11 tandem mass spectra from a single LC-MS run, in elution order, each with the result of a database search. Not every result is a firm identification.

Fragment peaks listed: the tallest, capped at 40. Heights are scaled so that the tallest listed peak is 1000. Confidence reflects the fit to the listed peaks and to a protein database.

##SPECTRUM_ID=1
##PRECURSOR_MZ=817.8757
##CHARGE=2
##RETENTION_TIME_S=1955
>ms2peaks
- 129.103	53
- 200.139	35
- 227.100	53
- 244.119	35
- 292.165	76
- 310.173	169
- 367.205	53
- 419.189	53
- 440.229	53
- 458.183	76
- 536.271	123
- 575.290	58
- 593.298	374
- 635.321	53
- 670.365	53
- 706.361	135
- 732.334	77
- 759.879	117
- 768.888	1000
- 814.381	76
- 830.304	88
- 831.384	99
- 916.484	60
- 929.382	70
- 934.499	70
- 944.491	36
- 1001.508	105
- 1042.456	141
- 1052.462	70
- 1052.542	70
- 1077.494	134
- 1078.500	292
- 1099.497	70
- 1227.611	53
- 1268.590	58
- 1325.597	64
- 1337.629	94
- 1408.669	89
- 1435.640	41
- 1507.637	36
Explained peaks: 129.103 y1-H2O, 200.139 b2, 292.165 y2-H2O, 310.173 y2, 440.229 b5-H3PO4, 536.271 y4, 575.290 y5-H2O, 593.298 y5, 732.334 b7-H3PO4, 768.888 precursor-H3PO4++, 830.304 b7, 831.384 b8-H3PO4, 916.484 y8-H2O, 929.382 b8, 934.499 y8, 944.491 b9-H3PO4, 1001.508 b10-H3PO4, 1042.456 b9, 1099.497 b10, 1227.611 b12-H3PO4, 1325.597 b12, 1337.629 y12-H3PO4, 1408.669 y13-H3PO4, 1435.640 y12
Peptide call: KAS[Phospho]GNYEVLGPEYK, probability 99%
Modified residues: phosphorylation on S3 | Theoretical neutral mass: 1633.7389 Da

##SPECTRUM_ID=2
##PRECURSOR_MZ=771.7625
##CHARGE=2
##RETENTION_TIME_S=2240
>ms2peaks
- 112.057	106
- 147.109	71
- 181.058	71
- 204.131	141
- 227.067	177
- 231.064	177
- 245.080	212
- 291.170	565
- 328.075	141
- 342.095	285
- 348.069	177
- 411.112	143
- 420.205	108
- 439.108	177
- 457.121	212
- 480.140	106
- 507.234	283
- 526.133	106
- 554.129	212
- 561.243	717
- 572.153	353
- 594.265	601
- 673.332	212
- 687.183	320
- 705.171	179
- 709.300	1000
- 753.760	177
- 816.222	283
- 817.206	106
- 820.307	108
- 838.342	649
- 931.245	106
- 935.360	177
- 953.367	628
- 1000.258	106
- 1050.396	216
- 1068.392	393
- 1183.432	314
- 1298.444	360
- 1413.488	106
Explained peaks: 204.131 y2, 227.067 b2-H2O, 245.080 b2, 291.170 y3, 342.095 b3-H2O, 420.205 y4, 457.121 b4-H2O, 507.234 y5, 572.153 b5-H2O, 594.265 y6, 687.183 b6-H2O, 705.171 b6, 709.300 y7, 816.222 b7-H2O, 838.342 y8, 931.245 b8-H2O, 935.360 y9-H2O, 953.367 y9, 1050.396 y10-H2O, 1068.392 y10, 1183.432 y11, 1298.444 y12, 1413.488 y13
Peptide call: EDDDDDEDSSESGK, probability 99%
Modified residues: none | Theoretical neutral mass: 1541.5125 Da

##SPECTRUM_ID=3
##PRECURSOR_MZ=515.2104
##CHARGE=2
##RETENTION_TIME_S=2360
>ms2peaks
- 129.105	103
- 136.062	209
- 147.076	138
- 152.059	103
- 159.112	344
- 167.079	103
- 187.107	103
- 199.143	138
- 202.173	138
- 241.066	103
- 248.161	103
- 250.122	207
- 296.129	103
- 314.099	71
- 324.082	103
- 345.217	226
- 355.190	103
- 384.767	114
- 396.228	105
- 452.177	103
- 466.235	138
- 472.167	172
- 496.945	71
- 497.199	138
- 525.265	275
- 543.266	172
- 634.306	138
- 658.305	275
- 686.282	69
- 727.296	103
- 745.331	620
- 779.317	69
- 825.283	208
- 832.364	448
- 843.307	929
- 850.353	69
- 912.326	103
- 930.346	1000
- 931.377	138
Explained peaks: 159.112 a2, 187.107 b2, 248.161 y2, 345.217 y3, 658.305 y6-H3PO4, 745.331 y7-H3PO4, 832.364 y8-H3PO4, 843.307 y7, 912.326 y8-H2O, 930.346 y8
Peptide call: VSSDES[Phospho]PTK, probability 95%
Modified residues: phosphorylation on S6 | Theoretical neutral mass: 1028.4063 Da

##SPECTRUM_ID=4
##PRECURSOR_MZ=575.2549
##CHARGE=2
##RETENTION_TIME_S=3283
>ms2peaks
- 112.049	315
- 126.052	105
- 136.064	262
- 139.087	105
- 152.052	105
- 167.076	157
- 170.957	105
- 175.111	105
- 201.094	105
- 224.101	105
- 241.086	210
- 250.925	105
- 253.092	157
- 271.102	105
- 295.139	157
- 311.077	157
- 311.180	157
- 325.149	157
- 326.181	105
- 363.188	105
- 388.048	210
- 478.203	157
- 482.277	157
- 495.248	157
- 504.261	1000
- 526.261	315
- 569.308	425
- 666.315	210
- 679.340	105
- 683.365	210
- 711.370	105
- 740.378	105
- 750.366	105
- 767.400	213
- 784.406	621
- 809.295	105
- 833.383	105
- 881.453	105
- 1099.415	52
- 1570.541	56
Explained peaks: 482.277 y4, 526.261 precursor-H3PO4++, 569.308 y5, 666.315 y6-NH3, 683.365 y6, 784.406 y7, 881.453 y8
Peptide call: TS[Phospho]PTNSGHLR, probability 55%; T[Phospho]SPTNSGHLR, probability 45%
The peaks do not settle the modification site.
Source protein: BRI1 kinase inhibitor 1 (BKI1, Q9FMZ0)

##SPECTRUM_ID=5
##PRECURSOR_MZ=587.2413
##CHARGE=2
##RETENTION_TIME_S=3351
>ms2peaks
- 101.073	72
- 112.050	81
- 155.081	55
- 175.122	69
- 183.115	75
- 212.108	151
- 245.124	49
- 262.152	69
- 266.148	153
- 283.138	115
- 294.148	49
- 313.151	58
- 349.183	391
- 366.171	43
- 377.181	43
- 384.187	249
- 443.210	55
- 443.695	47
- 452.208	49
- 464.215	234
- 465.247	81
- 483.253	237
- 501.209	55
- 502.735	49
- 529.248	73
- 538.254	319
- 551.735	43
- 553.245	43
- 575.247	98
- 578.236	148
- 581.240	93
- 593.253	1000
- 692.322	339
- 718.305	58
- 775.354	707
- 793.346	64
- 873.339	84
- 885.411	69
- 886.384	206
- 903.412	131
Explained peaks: 101.073 imm Q, 155.081 b2-H2O, 175.122 y1, 245.124 y2-NH3, 262.152 y2, 283.138 b3-H2O, 349.183 y3, 384.187 b4-H3PO4, 452.208 y8-H3PO4++, 464.215 y4, 483.253 b5-H3PO4, 501.209 y8++, 502.735 y9-H3PO4++, 538.254 precursor-H3PO4++, 551.735 y9++, 553.245 a5, 575.247 y5-H2O, 578.236 precursor-H2O++, 581.240 b5, 593.253 y5, 692.322 y6, 775.354 y7-H3PO4, 873.339 y7, 903.412 y8-H3PO4
Peptide call: ATQT[Phospho]VEDSSR, probability 99%
Modified residues: phosphorylation on T4 | Theoretical neutral mass: 1172.4711 Da | Source protein: Photosystem II reaction center protein H (psbH, P56780)

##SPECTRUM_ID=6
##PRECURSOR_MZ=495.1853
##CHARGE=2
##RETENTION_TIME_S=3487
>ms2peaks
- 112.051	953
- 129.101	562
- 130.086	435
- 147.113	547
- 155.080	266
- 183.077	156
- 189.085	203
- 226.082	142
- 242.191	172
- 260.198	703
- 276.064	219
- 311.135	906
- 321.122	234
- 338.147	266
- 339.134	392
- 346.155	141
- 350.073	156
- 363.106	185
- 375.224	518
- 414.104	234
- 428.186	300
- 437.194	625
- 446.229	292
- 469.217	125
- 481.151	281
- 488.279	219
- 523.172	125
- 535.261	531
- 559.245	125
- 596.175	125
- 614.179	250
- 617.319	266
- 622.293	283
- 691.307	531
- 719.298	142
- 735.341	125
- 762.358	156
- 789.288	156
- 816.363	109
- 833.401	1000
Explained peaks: 130.086 y1-NH3, 147.113 y1, 183.077 b2-H2O, 260.198 y2, 346.155 y6-H3PO4++, 350.073 b3-H2O, 375.224 y3, 535.261 y4, 622.293 y5, 691.307 y6-H3PO4, 762.358 y7-H3PO4, 789.288 y6
Peptide call: EAS[Phospho]SC[Carbamidomethyl]DLK, probability 98%
Modified residues: phosphorylation on S3 and carbamidomethylation on C5 | Theoretical neutral mass: 988.3573 Da

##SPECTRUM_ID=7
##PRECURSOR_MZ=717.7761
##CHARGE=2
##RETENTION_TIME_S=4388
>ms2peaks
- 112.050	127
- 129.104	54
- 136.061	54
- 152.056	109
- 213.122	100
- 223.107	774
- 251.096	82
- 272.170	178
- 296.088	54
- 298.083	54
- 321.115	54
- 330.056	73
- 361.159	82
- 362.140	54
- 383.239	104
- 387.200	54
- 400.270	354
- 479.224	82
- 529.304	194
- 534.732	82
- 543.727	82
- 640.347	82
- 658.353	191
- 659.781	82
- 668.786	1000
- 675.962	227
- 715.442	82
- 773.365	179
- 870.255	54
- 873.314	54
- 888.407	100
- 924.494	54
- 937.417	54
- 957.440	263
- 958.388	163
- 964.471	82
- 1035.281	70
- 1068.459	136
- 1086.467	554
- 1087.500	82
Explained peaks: 129.104 y1-H2O, 223.107 a2, 362.140 b3-H2O, 383.239 y3-NH3, 387.200 y6++, 400.270 y3, 479.224 y8-H3PO4++, 529.304 y4, 640.347 y5-H2O, 658.353 y5, 668.786 precursor-H3PO4++, 773.365 y6, 888.407 y7, 957.440 y8-H3PO4, 1035.281 b8, 1086.467 y9-H3PO4
Peptide call: SYES[Phospho]DDEEPRK, probability 98%
Modified residues: phosphorylation on S4 | Theoretical neutral mass: 1433.5348 Da

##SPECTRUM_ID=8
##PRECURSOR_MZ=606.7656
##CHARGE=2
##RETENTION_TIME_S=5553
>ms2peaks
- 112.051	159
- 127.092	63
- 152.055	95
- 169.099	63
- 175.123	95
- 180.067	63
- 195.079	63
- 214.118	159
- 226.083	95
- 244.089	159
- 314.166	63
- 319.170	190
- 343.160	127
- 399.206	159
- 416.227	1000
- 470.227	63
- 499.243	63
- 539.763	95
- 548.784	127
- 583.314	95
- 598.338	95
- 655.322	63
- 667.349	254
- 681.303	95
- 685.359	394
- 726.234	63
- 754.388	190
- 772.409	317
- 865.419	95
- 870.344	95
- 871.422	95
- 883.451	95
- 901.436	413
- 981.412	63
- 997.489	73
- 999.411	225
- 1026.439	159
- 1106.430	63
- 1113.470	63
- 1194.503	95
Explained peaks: 214.118 b2, 319.170 y3, 343.160 b3, 416.227 y4, 598.338 y6-H3PO4, 685.359 y7-H3PO4, 901.436 y9-H3PO4, 981.412 y9-H2O, 999.411 y9, 1113.470 y10
Peptide call: VNESSS[Phospho]LPGSR, probability 75%; VNESS[Phospho]SLPGSR, probability 20%
The peaks do not settle the modification site.

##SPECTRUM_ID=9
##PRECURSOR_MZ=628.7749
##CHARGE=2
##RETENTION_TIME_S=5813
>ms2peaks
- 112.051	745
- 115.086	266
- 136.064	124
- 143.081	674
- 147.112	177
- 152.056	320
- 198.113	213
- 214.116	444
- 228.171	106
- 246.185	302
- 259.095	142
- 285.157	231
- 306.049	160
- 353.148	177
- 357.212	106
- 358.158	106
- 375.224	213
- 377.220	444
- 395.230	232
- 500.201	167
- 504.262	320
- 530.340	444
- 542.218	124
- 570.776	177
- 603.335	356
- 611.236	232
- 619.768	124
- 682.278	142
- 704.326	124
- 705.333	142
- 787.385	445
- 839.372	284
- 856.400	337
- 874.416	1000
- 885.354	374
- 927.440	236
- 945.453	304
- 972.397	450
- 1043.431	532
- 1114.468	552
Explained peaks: 115.086 a2, 143.081 b2, 147.112 y1, 214.116 b3, 228.171 y2-H2O, 246.185 y2, 259.095 internal-EE, 285.157 b4, 357.212 y3-H2O, 375.224 y3, 504.262 y4, 603.335 y5, 619.768 precursor-H2O++, 787.385 y7-H3PO4, 874.416 y8-H3PO4, 885.354 y7, 945.453 y9-H3PO4, 972.397 y8, 1043.431 y9, 1114.468 y10
Peptide call: AAAASS[Phospho]DVEEVK, probability 98%
Modified residues: phosphorylation on S6 | Theoretical neutral mass: 1255.5333 Da

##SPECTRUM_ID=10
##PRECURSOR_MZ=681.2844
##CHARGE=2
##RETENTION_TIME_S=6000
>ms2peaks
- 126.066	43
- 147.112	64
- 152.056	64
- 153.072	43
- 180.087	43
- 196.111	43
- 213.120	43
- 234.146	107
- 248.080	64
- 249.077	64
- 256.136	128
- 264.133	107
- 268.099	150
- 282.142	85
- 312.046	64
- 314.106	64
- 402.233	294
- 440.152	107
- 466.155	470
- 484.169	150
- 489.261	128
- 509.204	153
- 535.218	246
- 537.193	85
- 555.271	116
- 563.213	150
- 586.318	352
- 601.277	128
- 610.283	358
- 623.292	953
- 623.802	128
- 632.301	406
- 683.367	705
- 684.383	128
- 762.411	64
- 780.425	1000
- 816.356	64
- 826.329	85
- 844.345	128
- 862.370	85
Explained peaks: 147.112 y1, 234.146 y2, 264.133 internal-PPS-H2O, 282.142 internal-PPS, 402.233 y4, 484.169 b5-H3PO4, 489.261 y5, 586.318 y6, 632.301 precursor-H3PO4++, 683.367 y7, 762.411 y8-H2O, 780.425 y8, 862.370 b9-H3PO4
Peptide call: [Gln->pyro-Glu]-QSDTS[Phospho]PPPSPASK, probability 75%; [Gln->pyro-Glu]-QSDT[Phospho]SPPPSPASK, probability 20%
The peaks do not settle the modification site.

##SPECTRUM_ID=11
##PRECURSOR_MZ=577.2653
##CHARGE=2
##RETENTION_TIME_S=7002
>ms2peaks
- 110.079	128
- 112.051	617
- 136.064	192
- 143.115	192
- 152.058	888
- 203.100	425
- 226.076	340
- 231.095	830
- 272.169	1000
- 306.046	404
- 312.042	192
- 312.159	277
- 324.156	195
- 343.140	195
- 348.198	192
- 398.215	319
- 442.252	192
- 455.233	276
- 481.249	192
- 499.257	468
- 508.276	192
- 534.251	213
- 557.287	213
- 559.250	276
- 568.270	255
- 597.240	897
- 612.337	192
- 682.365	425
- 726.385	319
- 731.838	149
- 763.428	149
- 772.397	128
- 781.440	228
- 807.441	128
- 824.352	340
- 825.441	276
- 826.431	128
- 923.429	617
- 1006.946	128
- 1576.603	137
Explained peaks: 203.100 a2, 231.095 b2, 272.169 y2, 499.257 y5-H3PO4, 557.287 b5, 597.240 y5, 612.337 y6-H3PO4, 726.385 y7-H3PO4, 824.352 y7, 825.441 y8-H3PO4, 923.429 y8
Peptide call: TEVNLGTS[Phospho]PR, probability 95%
Modified residues: phosphorylation on S8 | Theoretical neutral mass: 1152.5176 Da

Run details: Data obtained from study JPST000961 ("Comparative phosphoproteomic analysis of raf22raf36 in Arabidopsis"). Derived from Arabidopsis thaliana. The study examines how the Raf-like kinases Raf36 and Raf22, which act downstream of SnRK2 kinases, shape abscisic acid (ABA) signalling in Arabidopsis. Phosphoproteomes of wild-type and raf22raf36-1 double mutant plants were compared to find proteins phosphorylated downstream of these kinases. The protease here was trypsin. The measurements were made on TripleTOF 5600.